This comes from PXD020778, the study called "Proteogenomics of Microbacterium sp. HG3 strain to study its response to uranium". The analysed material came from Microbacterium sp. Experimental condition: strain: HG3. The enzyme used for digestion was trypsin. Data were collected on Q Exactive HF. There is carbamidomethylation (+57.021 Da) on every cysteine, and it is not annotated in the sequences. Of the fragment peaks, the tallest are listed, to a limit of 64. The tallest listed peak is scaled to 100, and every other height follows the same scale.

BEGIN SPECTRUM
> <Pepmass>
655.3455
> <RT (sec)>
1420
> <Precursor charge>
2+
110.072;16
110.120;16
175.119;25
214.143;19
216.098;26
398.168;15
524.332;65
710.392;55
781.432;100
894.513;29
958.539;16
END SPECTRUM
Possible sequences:
  EASQIAADHVLR - good, 90%
Mods: none; Theoretical neutral mass: 1308.6786 Da; Precursor mass error: -1.7 ppm; Explained intensity: 87%; Bond coverage: 5 of 11; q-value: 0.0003; Order taken from the database: E1-Q4, A7-D8, H9-L11
Marked peaks: 175.12 y1 | 524.33 y4 | 710.39 y6 | 781.43 y7 | 894.51 y8 | 398.17 b4-H2O | 216.10 int(SQ) | 110.07 H immonium